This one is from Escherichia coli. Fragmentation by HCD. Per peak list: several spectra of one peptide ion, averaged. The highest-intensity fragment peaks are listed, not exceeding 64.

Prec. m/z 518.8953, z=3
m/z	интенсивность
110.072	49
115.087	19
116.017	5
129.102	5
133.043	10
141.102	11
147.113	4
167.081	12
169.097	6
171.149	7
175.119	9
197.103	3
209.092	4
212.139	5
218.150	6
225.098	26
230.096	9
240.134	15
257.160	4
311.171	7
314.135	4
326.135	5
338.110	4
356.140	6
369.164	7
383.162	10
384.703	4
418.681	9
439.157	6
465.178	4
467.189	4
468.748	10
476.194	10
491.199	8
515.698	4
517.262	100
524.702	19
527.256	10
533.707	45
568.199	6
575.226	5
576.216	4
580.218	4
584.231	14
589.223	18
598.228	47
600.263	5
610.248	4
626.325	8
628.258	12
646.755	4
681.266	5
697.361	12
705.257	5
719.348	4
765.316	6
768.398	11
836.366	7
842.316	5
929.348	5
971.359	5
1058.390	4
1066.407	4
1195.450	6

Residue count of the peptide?
15 residues long.

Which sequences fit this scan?
AGS[+79.9663]PKS[+79.9663]VAAVGHDAK
Confidence: high, 99%

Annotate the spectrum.
147.113 y1 | 218.150 y2 | 527.256 y5 | 626.325 y6 | 697.361 y7 | 768.398 y8 | 384.703 y8++ | 929.348 b9 | 465.178 b9++ | 129.102 y1-H2O | 468.748 y10-H3PO4++ | 110.072 H immonium

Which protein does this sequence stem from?
Cell shape-determining protein MreB (mreB, P0A9X4), residues 46 to 60.

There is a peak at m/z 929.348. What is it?
The signal at m/z 929.348 is annotated b9: the first 9 residues (AGSPKSVAA), charge 1+.